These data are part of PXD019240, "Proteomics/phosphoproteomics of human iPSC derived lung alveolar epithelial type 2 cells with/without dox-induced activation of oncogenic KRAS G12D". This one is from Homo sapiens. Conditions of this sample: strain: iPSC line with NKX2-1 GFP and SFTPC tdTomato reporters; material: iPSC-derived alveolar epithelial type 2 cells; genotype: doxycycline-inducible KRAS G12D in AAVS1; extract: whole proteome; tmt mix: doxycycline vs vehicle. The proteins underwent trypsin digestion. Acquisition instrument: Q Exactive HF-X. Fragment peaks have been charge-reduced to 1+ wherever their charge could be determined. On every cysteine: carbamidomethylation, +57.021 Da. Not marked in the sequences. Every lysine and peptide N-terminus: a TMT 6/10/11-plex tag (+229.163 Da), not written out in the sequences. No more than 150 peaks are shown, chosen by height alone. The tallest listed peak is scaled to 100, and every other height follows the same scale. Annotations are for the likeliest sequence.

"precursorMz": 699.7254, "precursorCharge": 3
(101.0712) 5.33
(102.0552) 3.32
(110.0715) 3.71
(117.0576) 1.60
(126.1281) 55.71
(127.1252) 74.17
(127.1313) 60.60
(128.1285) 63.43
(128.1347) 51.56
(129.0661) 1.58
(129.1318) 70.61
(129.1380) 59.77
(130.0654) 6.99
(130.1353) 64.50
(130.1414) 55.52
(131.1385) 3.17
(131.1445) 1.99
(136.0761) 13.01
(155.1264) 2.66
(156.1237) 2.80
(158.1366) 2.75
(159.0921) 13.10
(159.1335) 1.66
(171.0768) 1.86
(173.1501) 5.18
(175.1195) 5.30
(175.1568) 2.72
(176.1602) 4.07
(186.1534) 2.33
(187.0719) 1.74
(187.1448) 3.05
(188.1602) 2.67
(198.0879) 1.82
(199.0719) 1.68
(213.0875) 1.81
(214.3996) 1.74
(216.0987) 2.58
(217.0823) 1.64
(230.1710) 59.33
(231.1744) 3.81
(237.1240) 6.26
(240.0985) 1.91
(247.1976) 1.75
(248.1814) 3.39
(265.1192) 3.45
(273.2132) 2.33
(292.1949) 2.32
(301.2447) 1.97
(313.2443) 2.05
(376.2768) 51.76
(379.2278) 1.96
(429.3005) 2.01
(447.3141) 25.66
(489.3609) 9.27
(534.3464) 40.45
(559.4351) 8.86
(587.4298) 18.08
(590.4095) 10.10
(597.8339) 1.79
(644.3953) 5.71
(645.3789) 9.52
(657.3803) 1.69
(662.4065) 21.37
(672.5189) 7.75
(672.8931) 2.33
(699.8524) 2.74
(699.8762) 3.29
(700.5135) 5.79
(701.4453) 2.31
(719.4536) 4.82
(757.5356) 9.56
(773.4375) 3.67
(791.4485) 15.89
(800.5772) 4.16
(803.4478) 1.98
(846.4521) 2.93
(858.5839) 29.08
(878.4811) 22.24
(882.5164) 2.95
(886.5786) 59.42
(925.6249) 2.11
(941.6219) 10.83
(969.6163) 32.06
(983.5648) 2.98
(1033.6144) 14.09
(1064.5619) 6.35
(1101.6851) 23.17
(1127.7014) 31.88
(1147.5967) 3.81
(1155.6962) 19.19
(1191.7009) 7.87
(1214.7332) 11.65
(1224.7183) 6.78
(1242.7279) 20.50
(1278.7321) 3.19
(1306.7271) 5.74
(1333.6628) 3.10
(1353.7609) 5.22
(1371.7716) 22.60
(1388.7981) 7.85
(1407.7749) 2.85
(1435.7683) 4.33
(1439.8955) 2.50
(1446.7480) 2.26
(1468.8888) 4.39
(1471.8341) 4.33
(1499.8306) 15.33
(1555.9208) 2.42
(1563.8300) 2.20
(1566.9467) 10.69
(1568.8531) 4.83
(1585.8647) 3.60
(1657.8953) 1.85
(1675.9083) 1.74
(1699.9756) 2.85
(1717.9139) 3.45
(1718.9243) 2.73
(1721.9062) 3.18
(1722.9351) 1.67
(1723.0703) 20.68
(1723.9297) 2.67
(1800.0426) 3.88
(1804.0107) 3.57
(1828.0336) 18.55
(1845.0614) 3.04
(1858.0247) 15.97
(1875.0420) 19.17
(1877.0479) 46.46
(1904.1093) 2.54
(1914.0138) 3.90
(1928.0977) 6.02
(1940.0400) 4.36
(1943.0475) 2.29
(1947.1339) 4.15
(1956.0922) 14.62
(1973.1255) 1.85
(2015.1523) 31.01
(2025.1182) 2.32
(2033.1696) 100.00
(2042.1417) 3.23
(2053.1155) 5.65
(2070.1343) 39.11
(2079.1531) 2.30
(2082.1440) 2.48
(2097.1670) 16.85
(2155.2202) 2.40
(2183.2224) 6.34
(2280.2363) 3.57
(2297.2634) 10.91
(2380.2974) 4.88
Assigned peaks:
| m/z | ion |
|---|---|
| 101.0712 | Imm-Q |
| 102.0552 | Imm-E |
| 126.1281 | tag reporter |
| 127.1252 | tag reporter |
| 127.1313 | tag reporter |
| 128.1285 | tag reporter |
| 128.1347 | tag reporter |
| 129.1318 | tag reporter |
| 129.1380 | tag reporter |
| 130.1353 | tag reporter |
| 130.1414 | tag reporter |
| 131.1385 | tag reporter |
| 131.1445 | tag reporter |
| 159.0921 | Imm-W |
| 230.1710 | whole tag |
| 231.1744 | whole tag iso1 |
| 376.2768 | y1 |
| 429.3005 | y2-H2O |
| 447.3141 | y2 |
| 534.3464 | y3 |
| 559.4351 | a1 |
| 587.4298 | b1 |
| 644.3953 | y4-H2O |
| 645.3789 | y4-NH3 |
| 662.4065 | y4 |
| 672.5189 | a2 |
| 757.5356 | b3 |
| 773.4375 | y5-H2O |
| 791.4485 | y5 |
| 858.5839 | a4 |
| 878.4811 | y6 |
| 886.5786 | b4 |
| 969.6163 | b5-CH4SO |
| 1033.6144 | b5 |
| 1064.5619 | y7 |
| 1147.5967 | y8-CH4SO |
| 1155.6962 | b6-CH4SO |
| 1242.7279 | b7-CH4SO |
| 1278.7321 | a7 |
| 1306.7271 | b7 |
| 1333.6628 | y10-CH4SO |
| 1371.7716 | b8-CH4SO |
| 1407.7749 | a8 |
| 1435.7683 | b8 |
| 1446.7480 | y11-CH4SO |
| 1499.8306 | b9-CH4SO |
| 1563.8300 | b9 |
| 1657.8953 | b11-CH4SO |
| 1721.9062 | b11 |
| 2097.1670 | precursor |
Candidate peptides:
#1 KLGEM[+15.9949]WSEQSAK (firm)
Mods: oxidation on M5
Precursor mass error: -0.0 ppm
Explained intensity: 62%
Bond coverage: 10 of 11
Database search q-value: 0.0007
Taxon: Homo sapiens
Observed mass: 2096.154 Da
Order not shown by the fragments: L2-G3